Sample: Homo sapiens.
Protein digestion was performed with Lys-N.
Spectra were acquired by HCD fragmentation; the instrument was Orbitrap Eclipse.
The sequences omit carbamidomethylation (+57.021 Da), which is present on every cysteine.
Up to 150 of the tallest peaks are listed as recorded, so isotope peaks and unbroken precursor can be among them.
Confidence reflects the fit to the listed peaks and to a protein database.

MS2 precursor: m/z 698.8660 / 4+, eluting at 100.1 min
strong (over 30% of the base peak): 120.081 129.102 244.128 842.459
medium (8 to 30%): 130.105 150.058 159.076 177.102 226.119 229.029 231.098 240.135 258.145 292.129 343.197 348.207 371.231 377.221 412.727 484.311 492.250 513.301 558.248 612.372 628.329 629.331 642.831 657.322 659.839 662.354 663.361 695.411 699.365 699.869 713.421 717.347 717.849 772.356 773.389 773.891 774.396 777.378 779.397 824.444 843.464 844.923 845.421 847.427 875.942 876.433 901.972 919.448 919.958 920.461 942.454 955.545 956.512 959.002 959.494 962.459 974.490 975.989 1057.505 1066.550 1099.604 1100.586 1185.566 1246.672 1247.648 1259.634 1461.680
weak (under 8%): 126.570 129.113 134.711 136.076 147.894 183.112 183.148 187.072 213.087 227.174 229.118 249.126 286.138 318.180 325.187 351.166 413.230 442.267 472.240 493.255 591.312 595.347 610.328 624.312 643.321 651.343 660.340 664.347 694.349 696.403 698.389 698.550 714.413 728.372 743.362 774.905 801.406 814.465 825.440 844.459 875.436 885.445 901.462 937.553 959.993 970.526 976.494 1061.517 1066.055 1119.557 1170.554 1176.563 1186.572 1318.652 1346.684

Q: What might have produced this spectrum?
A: KELLQTELSGFLDAQKDVDAVDKVM (99%)

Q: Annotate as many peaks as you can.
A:
ion	m/z
imm. F	120.081
b7	842.459
internal-KD	244.128
y14(2+)	773.891
b7 M+1	843.464
b5	612.372
y13(2+)	717.347
b6	713.421
b8	955.545
b10	1099.604
b4	484.311
y7	777.378
y8	876.433
y17(2+)	919.448
y16(2+)	875.942
internal-LQT	343.197
b6-H2O	695.411
y3	377.221
b7-H2O	824.444
y4	492.250
b6-H2O(2+)	348.207
y11	1247.648
y6	662.354
y13(2+) M+1	717.849
b11	1246.672
b7-H2O(2+)	412.727
b17(2+)	959.002
b3	371.231
internal-SGF	292.129
internal-TE	231.098
y12(2+)	659.839
y15(2+)	847.427
b2-H2O	240.135
internal-DA-CO	159.076
y14(2+) M+1	774.396
y18(2+)	975.989
y1	150.058
b19(2+) M+1	1066.550
y23-NH3(2+)	1259.634
y6 M+1	663.361
b2	258.145
b7-H2O M+1	825.440
b6-NH3	696.403
y2	249.126
y10	1119.557
y18(2+) M+1	976.494
a7	814.465
internal-VDKV	442.267
y5	591.312
b7-H2O(2+) M+1	413.230
y14(2+) M+2	774.905
b19(2+)	1066.055
internal-LD	229.118
y12	1318.652
b8-H2O	937.553
internal-LQT-H2O	325.187
internal-DA	187.072
parent-H2O(4+)	694.349
y12(2+) M+1	660.340
y11(2+)	624.312
b5-NH3	595.347
internal-LQTE	472.240
y4 M+1	493.255
internal-GFL	318.180
internal-TE-H2O	213.087
internal-VDA	286.138
internal-LL	227.174

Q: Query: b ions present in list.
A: b2, b3, b4, b5, b6, b7, b8, b10, b11, b17 and b19.

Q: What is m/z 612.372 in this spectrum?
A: The peak at m/z 612.372 is the ion b5, which here means the first 5 residues (KELLQ), charge 1+.

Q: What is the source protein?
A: Protein S100-A1 (S100A1, P23297), residues 35 to 59.

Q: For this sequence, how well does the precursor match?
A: A theoretical m/z of 698.8651 puts the error at +1.3 ppm.